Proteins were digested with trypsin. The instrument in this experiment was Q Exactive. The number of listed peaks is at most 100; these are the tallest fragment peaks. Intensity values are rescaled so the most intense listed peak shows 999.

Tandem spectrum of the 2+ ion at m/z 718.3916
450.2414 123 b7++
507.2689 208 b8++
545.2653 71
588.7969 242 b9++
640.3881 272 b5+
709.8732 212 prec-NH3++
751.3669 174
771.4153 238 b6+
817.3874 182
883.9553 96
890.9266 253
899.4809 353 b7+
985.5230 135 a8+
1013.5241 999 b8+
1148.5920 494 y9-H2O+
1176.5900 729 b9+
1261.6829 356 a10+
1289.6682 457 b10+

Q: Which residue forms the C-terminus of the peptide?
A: K, lysine.

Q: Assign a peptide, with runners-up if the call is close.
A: LREIQMQNYLK [0.95]